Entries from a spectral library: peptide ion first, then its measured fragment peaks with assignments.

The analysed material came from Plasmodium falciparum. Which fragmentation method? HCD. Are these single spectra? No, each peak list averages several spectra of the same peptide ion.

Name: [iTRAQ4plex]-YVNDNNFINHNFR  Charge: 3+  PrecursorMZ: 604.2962
1. (110.072,100) = immonium H
2. (129.103,15)
3. (136.076,36) = immonium Y
4. (145.109,67) = whole tag
5. (156.077,6)
6. (158.093,10) = y1-NH3
7. (163.120,6)
8. (169.134,9)
9. (175.120,49) = y1
10. (183.150,5)
11. (185.093,6)
12. (187.145,10)
13. (190.128,8)
14. (197.129,7)
15. (199.181,9)
16. (215.140,11)
17. (228.183,8)
18. (230.078,8) = int(ND)
19. (230.199,9)
20. (233.166,7)
21. (234.125,10) = int(NF-CO)
22. (235.084,11)
23. (235.145,9)
24. (240.135,8)
25. (243.135,8)
26. (246.158,6)
27. (252.110,28) = int(NH)
28. (258.194,16)
29. (262.120,5) = int(NF)
30. (274.153,6)
31. (280.180,10) = a1
32. (287.150,16) = y4++
33. (291.216,77)
34. (301.201,7)
35. (308.174,36) = b1
36. (322.189,15) = y2
37. (327.145,12)
38. (335.657,6) = y5-NH3++
39. (344.172,7) = y5++
40. (348.238,5)
41. (349.127,6)
42. (366.154,7) = int(NHN)
43. (388.270,8)
44. (402.248,5)
45. (404.301,16)
46. (407.243,26) = b2
47. (419.206,10) = y3-NH3
48. (424.191,7)
49. (432.704,5)
50. (436.233,27) = y3
51. (521.287,27) = b3
52. (556.265,6) = y4-NH3
53. (573.292,34) = y4
54. (636.315,43) = b4
55. (653.283,5)
56. (670.309,16) = y5-NH3
57. (687.336,73) = y5
58. (750.359,27) = b5
59. (783.396,6) = y6-NH3
60. (800.421,35) = y6
61. (810.405,9)
62. (847.375,9) = b6-NH3
63. (864.399,30) = b6
64. (947.488,8) = y7
Match confidence: 0.99

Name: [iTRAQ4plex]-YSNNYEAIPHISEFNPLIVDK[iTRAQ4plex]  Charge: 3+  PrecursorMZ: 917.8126
1. (110.071,27) = immonium H
2. (127.086,4)
3. (129.102,5)
4. (136.076,68) = immonium Y
5. (145.108,22) = whole tag
6. (162.102,7)
7. (166.061,13)
8. (175.119,4)
9. (183.112,4)
10. (183.149,10) = int(IP-CO)
11. (185.092,2)
12. (197.128,3)
13. (199.071,2)
14. (207.124,28) = int(PH-CO)
15. (211.144,12) = int(IP)
16. (212.103,8) = int(NP)
17. (213.087,5)
18. (215.139,3)
19. (216.098,4)
20. (235.119,78) = int(PH)
21. (246.193,4)
22. (251.150,6) = int(HI)
23. (274.187,2) = y1-NH3
24. (290.212,3)
25. (291.214,100) = y1
26. (293.113,7) = int(YE)
27. (348.202,11) = int(IPH)
28. (390.283,2)
29. (402.248,3)
30. (404.299,7)
31. (406.241,29) = y2
32. (435.235,5) = int(PHIS)
33. (455.231,3)
34. (458.202,9)
35. (505.310,43) = y3
36. (509.247,11) = b3
37. (536.285,4)
38. (538.323,3) = int(PLIVD)
39. (546.266,6)
40. (564.278,7) = int(PHISE)
41. (595.294,5) = a4
42. (606.264,3) = b4-NH3
43. (618.394,24) = y4
44. (623.290,43) = b4
45. (662.326,4)
46. (667.320,13) = b10++
47. (683.351,3)
48. (711.347,6) = int(PHISEF)
49. (723.861,4) = b11++
50. (731.479,5) = y5
51. (758.361,12) = a5
52. (778.432,3) = y12++
53. (786.354,24) = b5
54. (801.408,6)
55. (825.388,12)
56. (826.960,8) = y13++
57. (828.531,39) = y6
58. (915.396,35) = b6
59. (942.572,7) = y7
60. (962.456,4) = b15++
61. (968.422,3) = b7-H2O
62. (969.408,9) = b7-NH3
63. (986.433,58) = b7
64. (1099.516,22) = b8
Match confidence: 0.99

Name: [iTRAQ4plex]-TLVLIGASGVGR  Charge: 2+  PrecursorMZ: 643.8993
1. (110.072,11)
2. (136.076,14)
3. (145.108,14) = whole tag
4. (145.114,2)
5. (158.093,5) = y1-NH3
6. (163.119,2)
7. (172.108,2)
8. (175.119,11) = y1
9. (183.113,2)
10. (185.165,2) = int(LV-CO)
11. (187.144,2)
12. (198.087,2)
13. (199.181,2)
14. (202.130,3)
15. (213.160,2) = int(LV)
16. (215.114,3) = y2-NH3
17. (215.139,2)
18. (218.162,17) = a1
19. (228.146,2)
20. (246.157,24) = b1
21. (270.145,4)
22. (287.220,2)
23. (291.215,16)
24. (311.172,3)
25. (315.215,4)
26. (331.247,5) = a2
27. (341.232,3) = b2-H2O
28. (348.238,2)
29. (358.260,3)
30. (359.241,37) = b2
31. (371.204,2) = y4-NH3
32. (372.188,3)
33. (388.231,7) = y4
34. (392.263,12)
35. (404.300,2)
36. (414.284,2)
37. (430.315,31) = a3
38. (456.307,3)
39. (458.238,3) = y5-NH3
40. (458.310,69) = b3
41. (475.263,9) = y5
42. (543.400,6) = a4
43. (546.300,13) = y6
44. (568.285,2)
45. (571.395,45) = b4
46. (585.312,2) = y7-H2O
47. (586.294,6) = y7-NH3
48. (603.322,100) = y7
49. (621.890,2)
50. (633.893,4)
51. (634.896,6) = precursor-H2O++
52. (684.479,7) = b5
53. (698.398,2) = y8-H2O
54. (699.383,3) = y8-NH3
55. (716.406,76) = y8
56. (741.502,5) = b6
57. (811.481,2) = y9-H2O
58. (812.466,2) = y9-NH3
59. (812.542,2) = b7
60. (829.491,80) = y9
61. (928.559,34) = y10
62. (1041.643,24) = y11
63. (1124.680,2)
64. (1142.691,35)
Match confidence: 0.99

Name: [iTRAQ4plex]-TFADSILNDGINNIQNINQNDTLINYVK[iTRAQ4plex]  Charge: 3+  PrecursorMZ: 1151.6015
1. (110.070,10)
2. (127.085,11)
3. (129.099,6)
4. (136.074,22) = immonium Y
5. (145.106,16) = whole tag
6. (158.054,9)
7. (175.115,7)
8. (183.110,6) = int(SI-H2O)
9. (183.145,5)
10. (184.069,8)
11. (198.085,5)
12. (200.137,14) = int(LN-CO)
13. (201.119,5) = int(SI)
14. (212.064,9)
15. (212.100,7)
16. (216.093,5)
17. (218.158,6) = a1
18. (225.095,5)
19. (226.079,13)
20. (226.113,5)
21. (227.097,6)
22. (228.131,22) = int(LN)
23. (228.179,9)
24. (229.090,19) = int(NN)
25. (230.074,11) = int(ND)
26. (242.146,5) = int(IQ)
27. (243.105,18) = int(QN)
28. (244.090,7)
29. (246.153,11) = b1
30. (250.115,6) = int(NY-CO)
31. (278.110,6) = int(NY)
32. (285.152,6) = int(GIN)
33. (287.095,6) = int(NDG)
34. (291.211,100) = y1
35. (297.152,5)
36. (298.133,5)
37. (301.193,5)
38. (311.167,5)
39. (313.110,6)
40. (325.147,7)
41. (339.162,6)
42. (342.173,12) = int(INN)
43. (343.157,5) = int(LND)
44. (356.188,9) = int(NIQ)
45. (390.279,35) = y2
46. (393.222,8) = b2
47. (464.258,18) = b3
48. (553.341,21) = y3
49. (579.284,51) = b4
50. (648.306,30) = b5-H2O
51. (650.362,5) = y4-NH3
52. (666.316,44) = b5
53. (667.384,36) = y4
54. (733.396,5) = y11++
55. (751.407,8) = a6
56. (761.390,33) = b6-H2O
57. (779.400,22) = b6
58. (780.469,14) = y5
59. (892.484,16) = b7
60. (893.467,7)
61. (994.601,5) = y7
62. (1006.530,7) = b8
63. (1121.556,6) = b9
64. (1178.578,9) = b10
Match confidence: 0.99

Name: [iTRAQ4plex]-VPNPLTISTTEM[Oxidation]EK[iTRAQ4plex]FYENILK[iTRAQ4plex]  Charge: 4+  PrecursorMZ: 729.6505
1. (110.071,3)
2. (129.102,3)
3. (133.086,3)
4. (136.076,12) = immonium Y
5. (143.081,3)
6. (145.107,15) = whole tag
7. (145.113,11)
8. (183.149,6) = int(PL-CO)
9. (185.092,3)
10. (187.144,10) = int(LT-CO)
11. (200.139,3)
12. (201.123,3) = int(IS)
13. (211.144,3) = int(PL)
14. (212.103,14) = int(PN)
15. (215.139,5) = int(LT)
16. (216.179,5)
17. (228.179,4)
18. (244.179,10) = b1
19. (254.113,3)
20. (276.667,9)
21. (284.161,3)
22. (291.215,47) = y1
23. (294.181,12) = int(PLT-H2O)
24. (309.156,3) = int(PNP)
25. (312.192,6) = int(PLT)
26. (319.211,4)
27. (333.211,4)
28. (348.237,2)
29. (374.728,15)
30. (383.733,14)
31. (404.300,39) = y2
32. (417.272,6)
33. (422.239,4) = int(PNPL)
34. (428.275,4)
35. (453.271,6) = y6-H2O++
36. (455.274,100) = b3
37. (505.277,6)
38. (517.386,6) = y3
39. (522.267,3)
40. (532.322,3)
41. (552.329,4) = b4
42. (631.426,9) = y4
43. (637.417,2) = a5
44. (665.411,7) = b5
45. (671.902,6) = y8++
46. (677.411,3)
47. (681.315,2)
48. (722.435,3)
49. (736.424,3) = y9++
50. (748.449,19) = b6-H2O
51. (760.466,5) = y5
52. (764.405,3)
53. (766.462,7) = b6
54. (777.942,4)
55. (815.429,4)
56. (842.460,4)
57. (886.461,5)
58. (892.989,4)
59. (923.534,5) = y6
60. (943.513,3)
61. (987.025,8)
62. (1019.529,3)
63. (1070.603,4) = y7
64. (1214.618,2)
Match confidence: 0.99

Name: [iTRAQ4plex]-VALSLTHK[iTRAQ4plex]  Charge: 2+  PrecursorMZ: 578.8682
1. (110.071,26) = immonium H
2. (129.102,13)
3. (136.076,11)
4. (143.102,11)
5. (143.109,13)
6. (145.108,59) = whole tag
7. (157.097,2)
8. (163.118,2)
9. (175.119,10)
10. (195.088,2)
11. (212.103,4)
12. (228.182,12)
13. (230.199,3)
14. (232.141,6)
15. (244.177,30) = b1
16. (246.193,4)
17. (274.188,3) = y1-NH3
18. (289.212,4)
19. (291.215,100) = y1
20. (301.200,8)
21. (315.215,31) = b2
22. (362.253,5)
23. (388.268,5)
24. (400.304,19) = a3
25. (402.248,6)
26. (404.301,6)
27. (410.263,7) = y2-H2O
28. (428.274,60) = y2
29. (428.301,23) = b3
30. (444.260,4)
31. (456.293,5)
32. (457.286,5) = y7++
33. (496.303,4)
34. (497.321,22) = b4-H2O
35. (506.820,3)
36. (515.331,21) = b4
37. (529.322,51) = y3
38. (535.299,32)
39. (556.857,4)
40. (559.286,4)
41. (561.323,7)
42. (569.863,16) = precursor-H2O++
43. (570.324,3)
44. (600.422,3) = a5
45. (610.403,14) = b5-H2O
46. (628.418,9) = b5
47. (641.362,4)
48. (642.408,20) = y4
49. (685.435,3)
50. (711.450,14) = b6-H2O
51. (729.440,56)
52. (842.522,25) = y6
53. (866.525,5) = b7
54. (884.537,6)
55. (913.559,53) = y7
56. (1012.630,49)
Match confidence: 0.99